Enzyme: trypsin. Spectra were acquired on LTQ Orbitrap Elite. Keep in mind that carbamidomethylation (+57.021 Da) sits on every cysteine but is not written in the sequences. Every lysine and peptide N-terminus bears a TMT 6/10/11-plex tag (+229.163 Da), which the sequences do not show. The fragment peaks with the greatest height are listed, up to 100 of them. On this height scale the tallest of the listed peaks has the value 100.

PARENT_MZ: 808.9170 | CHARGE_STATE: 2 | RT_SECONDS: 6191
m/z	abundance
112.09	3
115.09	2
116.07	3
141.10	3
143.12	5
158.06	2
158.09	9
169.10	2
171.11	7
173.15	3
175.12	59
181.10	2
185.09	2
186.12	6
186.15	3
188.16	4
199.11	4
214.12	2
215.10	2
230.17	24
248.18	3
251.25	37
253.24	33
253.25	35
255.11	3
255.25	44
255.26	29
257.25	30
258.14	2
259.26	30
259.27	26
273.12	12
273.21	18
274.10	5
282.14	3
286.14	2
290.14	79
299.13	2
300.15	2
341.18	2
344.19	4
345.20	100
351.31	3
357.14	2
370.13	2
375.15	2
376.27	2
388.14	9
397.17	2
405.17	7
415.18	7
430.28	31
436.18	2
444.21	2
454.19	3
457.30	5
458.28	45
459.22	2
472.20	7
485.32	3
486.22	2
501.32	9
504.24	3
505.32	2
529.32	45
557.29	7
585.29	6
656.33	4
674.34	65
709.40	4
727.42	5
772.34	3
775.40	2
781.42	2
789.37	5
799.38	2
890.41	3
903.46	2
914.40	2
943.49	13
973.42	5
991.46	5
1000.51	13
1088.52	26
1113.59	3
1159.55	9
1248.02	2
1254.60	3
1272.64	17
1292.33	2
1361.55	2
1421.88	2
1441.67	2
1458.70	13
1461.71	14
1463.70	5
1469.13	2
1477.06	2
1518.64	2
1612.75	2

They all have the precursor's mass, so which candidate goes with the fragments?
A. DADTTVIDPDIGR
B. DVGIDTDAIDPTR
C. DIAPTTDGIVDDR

DIAPTTDGIVDDR, choice C. The counts of b and y ions that match are 3 for A, 3 for B and 18 for C.

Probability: 99%
Identified fragments:
mz,ion
175.12,y1
290.14,y2
405.17,y3
504.24,y4
674.34,y6
789.37,y7
890.41,y8
991.46,y9
1088.52,y10
1159.55,y11
1272.64,y12
345.20,b1
458.28,b2
529.32,b3
727.42,b5
943.49,b7
1000.51,b8
1113.59,b9
158.09,y1-17
273.12,y2-17
388.14,y3-17
772.34,y7-17
709.40,b5-18
430.28,a2
501.32,a3
141.10,internal AP-28
143.12,internal GI-28
169.10,internal AP
171.11,internal GI
181.10,internal PT-18
199.11,internal PT
215.10,internal VD
274.10,internal TDG
282.14,internal PTT-18
286.14,internal DGI
300.15,internal PTT
375.15,internal TTDG
415.18,internal PTTD
472.20,internal PTTDG
585.29,internal PTTDGI
112.09,R-17 immonium
230.17,tag ion